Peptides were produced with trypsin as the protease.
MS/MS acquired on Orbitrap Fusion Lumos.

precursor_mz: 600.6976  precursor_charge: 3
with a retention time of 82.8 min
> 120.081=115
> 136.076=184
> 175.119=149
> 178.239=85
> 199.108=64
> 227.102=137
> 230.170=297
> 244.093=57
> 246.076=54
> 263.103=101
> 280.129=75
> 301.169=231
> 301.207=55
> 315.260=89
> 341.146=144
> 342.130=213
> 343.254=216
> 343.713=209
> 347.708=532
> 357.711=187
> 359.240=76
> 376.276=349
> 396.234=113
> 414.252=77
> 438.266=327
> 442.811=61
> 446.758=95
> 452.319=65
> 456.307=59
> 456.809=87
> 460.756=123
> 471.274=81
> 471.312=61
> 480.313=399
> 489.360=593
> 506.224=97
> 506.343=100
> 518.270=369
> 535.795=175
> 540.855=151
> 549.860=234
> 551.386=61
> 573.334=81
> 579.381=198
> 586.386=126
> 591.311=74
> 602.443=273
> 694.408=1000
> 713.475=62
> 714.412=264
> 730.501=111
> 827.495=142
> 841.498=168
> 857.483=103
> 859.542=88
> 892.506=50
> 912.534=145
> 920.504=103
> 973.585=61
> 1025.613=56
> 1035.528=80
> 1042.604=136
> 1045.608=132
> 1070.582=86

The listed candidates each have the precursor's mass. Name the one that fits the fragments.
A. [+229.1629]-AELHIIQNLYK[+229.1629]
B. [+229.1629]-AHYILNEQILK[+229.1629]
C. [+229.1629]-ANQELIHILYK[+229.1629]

B

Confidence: 0.99
What each peak is: Imm-Y = 136.076, cleaved tag = 230.170, b3^2 = 301.169, b1 = 301.207, b4^2 = 357.711, y1 = 376.276, b5^2 = 414.252, b2 = 438.266, b6^2 = 471.274, y2 = 489.360, b7^2 = 535.795, a3 = 573.334, b8-NH3^2 = 591.311, y3 = 602.443, y4-NH3 = 713.475, b4 = 714.412, y4 = 730.501, b5 = 827.495, y5 = 859.542, y6 = 973.585, b7 = 1070.582